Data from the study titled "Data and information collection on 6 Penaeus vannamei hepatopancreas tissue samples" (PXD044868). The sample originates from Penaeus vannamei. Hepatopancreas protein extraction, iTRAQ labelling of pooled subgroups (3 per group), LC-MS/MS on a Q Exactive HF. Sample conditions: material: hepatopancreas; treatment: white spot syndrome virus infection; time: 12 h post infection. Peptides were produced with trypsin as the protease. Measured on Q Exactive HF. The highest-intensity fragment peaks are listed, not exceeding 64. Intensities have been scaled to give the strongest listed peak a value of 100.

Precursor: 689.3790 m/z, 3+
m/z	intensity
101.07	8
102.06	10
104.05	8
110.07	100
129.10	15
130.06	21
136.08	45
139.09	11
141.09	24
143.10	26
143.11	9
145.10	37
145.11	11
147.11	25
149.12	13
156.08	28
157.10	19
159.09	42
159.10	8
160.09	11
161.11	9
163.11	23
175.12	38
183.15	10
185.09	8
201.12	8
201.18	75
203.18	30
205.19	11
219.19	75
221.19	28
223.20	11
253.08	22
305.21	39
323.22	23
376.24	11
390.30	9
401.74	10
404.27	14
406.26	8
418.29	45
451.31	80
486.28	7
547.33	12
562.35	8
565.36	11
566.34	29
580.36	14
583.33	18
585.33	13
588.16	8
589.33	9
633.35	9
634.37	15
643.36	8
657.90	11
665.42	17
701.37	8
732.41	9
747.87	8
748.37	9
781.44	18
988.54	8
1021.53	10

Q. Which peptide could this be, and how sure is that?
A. (itraq8)-LESFPSLGEHVDK(itraq8) (99%)

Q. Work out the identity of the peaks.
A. [(110.07, "Imm-H"), (451.31, "y1"), (418.29, "b1"), (566.34, "y2"), (781.44, "b4"), (665.42, "y3"), (634.37, "b3"), (547.33, "b2"), (102.06, "Imm-E"), (401.74, "y4²⁺"), (390.30, "a1"), (643.36, "y9²⁺"), (988.54, "y6"), (701.37, "b10²⁺")]

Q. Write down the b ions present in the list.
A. b1, b2, b3, b4 and b10.

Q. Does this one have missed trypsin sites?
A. No, none.

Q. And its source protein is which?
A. Putative malignant T-cell-amplified sequence 1-like (C7M84_015215, A0A423SR99), residues 117 to 129.